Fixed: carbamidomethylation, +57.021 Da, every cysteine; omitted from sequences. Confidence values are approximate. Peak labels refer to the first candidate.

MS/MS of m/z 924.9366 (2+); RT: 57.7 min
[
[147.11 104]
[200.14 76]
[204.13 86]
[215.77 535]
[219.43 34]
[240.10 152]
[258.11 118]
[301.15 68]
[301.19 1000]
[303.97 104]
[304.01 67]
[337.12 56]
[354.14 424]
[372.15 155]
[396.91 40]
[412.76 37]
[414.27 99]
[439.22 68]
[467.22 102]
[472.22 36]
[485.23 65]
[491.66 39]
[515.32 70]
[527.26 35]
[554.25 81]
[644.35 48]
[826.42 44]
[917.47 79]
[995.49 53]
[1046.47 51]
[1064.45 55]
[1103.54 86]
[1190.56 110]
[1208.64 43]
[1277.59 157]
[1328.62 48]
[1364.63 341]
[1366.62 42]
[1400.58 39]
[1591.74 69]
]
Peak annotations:
  147.11 y1
  204.13 y2
  301.19 y3
  414.27 y4
  515.32 y5
  917.47 y8
  1103.54 y10
  1190.56 y11
  1277.59 y12
  1364.63 y13
  1591.74 y15
  258.11 b2
  372.15 b3
  485.23 b4
  240.10 b2-H2O
  354.14 b3-H2O
  467.22 b4-H2O
  554.25 b5-H2O
Call: EQNLSSSGESWETLPGK (near certain)
Modifications: none; Chemical formula: C78H121N21O31; Calculated mass: 1847.8537 Da; Mass error: +2.7 ppm; Intensity explained: 67%; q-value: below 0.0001; Source protein: RING-type E3 ubiquitin transferase (PJA1, Q0V7P2); Observed mass: 1847.859 Da; Order not fixed by the main ion series: E1-Q2, G8-E9, S10-E12

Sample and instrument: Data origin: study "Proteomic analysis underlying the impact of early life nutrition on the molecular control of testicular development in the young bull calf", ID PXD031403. The sample was prepared from Bos taurus. Proteins were proteolysed with trypsin. Instrument: Q Exactive (fragmentation by HCD).